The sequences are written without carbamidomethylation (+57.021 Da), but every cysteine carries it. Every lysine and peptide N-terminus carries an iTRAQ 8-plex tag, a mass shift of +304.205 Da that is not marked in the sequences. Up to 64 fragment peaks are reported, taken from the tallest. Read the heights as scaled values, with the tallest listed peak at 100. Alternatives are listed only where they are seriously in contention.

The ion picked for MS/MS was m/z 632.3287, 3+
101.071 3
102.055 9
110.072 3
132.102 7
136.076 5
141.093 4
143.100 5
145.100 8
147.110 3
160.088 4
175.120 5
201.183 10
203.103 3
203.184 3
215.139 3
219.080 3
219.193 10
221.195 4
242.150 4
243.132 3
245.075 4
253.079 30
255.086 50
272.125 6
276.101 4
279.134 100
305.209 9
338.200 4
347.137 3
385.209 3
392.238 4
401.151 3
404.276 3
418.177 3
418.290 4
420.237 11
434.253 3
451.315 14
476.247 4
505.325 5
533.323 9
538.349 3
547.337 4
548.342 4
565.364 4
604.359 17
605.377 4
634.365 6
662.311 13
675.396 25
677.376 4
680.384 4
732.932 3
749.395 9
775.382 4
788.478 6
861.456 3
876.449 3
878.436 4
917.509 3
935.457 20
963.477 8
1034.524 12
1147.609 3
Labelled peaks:
| m/z | ion |
|---|---|
| 132.102 | y1 |
| 392.238 | b1 |
| 505.325 | b2 |
| 634.365 | b3 |
| 749.395 | b4 |
| 878.436 | b5 |
| 935.457 | b6 |
| 1034.524 | b7 |
| 1147.609 | b8 |
| 101.071 | imm(Q) |
| 102.055 | imm(E) |
| 305.209 | cleaved tag |
Proposed peptide: SLEDEGVLQAAM(ox)QAL
Estimated confidence: very likely, 90%
Close rivals: -
Theoretical neutral mass: 1893.9660 Da
Precursor mass error: -0.9 ppm
Intensity explained: 17%
From protein: Putative xanthine dehydrogenase-like (C7M84_017828, A0A3R7LTW6)
Position in protein: 1285-1299
Organism: Penaeus vannamei
Termini: one end was not made by the enzyme

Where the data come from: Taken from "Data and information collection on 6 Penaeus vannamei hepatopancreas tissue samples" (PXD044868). Sample source (organism): Penaeus vannamei. The sample: material: hepatopancreas; treatment: white spot syndrome virus infection; time: 12 h post infection. The digesting enzyme was trypsin. Instrument used: Q Exactive HF.